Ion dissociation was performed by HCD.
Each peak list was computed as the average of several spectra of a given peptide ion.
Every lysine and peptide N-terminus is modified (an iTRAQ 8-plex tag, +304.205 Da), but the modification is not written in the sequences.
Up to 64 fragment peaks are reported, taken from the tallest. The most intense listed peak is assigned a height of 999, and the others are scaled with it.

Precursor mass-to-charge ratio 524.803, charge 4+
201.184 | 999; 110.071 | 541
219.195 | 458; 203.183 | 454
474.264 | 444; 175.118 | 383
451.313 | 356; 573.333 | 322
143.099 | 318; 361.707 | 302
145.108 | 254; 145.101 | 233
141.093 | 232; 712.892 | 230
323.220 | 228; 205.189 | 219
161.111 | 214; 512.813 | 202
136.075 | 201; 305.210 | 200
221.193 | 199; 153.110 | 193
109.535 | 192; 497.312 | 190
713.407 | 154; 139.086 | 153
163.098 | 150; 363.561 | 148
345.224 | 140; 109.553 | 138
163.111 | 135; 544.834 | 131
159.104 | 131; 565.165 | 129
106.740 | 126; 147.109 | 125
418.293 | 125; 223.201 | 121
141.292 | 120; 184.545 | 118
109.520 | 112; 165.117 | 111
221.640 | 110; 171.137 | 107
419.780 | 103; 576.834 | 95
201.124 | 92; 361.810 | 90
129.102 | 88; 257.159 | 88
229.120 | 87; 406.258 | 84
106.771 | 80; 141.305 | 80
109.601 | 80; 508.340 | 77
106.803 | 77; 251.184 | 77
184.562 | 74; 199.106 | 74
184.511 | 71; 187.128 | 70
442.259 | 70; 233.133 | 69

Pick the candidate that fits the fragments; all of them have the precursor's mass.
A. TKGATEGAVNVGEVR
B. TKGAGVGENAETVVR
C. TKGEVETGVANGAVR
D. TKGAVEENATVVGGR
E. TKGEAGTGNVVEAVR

Candidate E. How many b and y ions match? 3 for A, 4 for B, 5 for C, 3 for D and 9 for E.

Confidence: 99%
Peak identities:
  175.118 y1
  345.224 y3
  474.264 y4
  573.333 y5
  406.258 b1
  419.780 b2^2+
  512.813 b4^2+
  576.834 b6^2+
  712.892 b9^2+
  257.159 y2-NH3
  229.120 y4-NH3^2+
  305.210 tag ion